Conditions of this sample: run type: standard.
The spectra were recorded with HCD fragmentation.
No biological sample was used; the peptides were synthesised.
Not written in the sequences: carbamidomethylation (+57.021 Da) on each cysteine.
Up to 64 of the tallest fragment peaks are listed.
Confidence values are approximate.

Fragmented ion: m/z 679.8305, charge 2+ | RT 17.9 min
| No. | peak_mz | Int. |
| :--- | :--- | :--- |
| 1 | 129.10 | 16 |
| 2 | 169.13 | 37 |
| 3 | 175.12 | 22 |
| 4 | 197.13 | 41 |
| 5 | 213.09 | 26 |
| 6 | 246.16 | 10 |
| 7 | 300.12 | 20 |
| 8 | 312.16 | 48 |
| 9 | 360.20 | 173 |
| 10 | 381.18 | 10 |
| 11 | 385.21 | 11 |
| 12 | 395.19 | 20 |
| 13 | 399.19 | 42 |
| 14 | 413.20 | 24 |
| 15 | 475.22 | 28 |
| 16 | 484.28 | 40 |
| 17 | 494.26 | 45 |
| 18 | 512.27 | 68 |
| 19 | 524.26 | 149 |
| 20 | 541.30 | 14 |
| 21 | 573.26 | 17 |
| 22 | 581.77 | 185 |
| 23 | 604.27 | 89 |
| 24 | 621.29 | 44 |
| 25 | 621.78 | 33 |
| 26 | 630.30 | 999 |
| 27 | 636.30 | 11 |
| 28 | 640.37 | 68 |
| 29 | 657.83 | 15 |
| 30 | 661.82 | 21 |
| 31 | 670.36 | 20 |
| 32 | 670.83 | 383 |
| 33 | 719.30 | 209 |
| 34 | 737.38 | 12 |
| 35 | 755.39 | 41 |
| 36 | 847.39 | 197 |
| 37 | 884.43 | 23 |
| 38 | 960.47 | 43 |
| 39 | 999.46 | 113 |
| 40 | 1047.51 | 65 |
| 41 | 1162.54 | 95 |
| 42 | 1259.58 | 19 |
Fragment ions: 169.13 a2 | 175.12 y1 | 197.13 b2 | 213.09 internal PD | 246.16 y2 | 300.12 internal PDS | 312.16 b3 | 360.20 y3 | 381.18 b4-18 | 399.19 b4 | 413.20 internal PDSL | 475.22 y4 | 484.28 a5 | 494.26 b5-18 | 512.27 b5 | 524.26 y9(2+) | 541.30 internal PDSLK | 573.26 y10-17(2+) | 581.77 y10(2+) | 604.27 y5 | 621.29 y11-18(2+) | 621.78 y11-17(2+) | 630.30 y11(2+) | 640.37 b6 | 670.83 prec-18(2+) | 719.30 y6 | 737.38 b7-18 | 755.39 b7 | 847.39 y7 | 884.43 b8 | 960.47 y8 | 999.46 b9 | 1047.51 y9 | 1162.54 y10 | 1259.58 y11
Putative peptide: VPDSLKDEDNAR
Estimated confidence: 99%
Modifications: none | Chemical formula: C55H91N17O23 | Precursor error: -0.7 ppm | Residues whose order the peaks leave open: none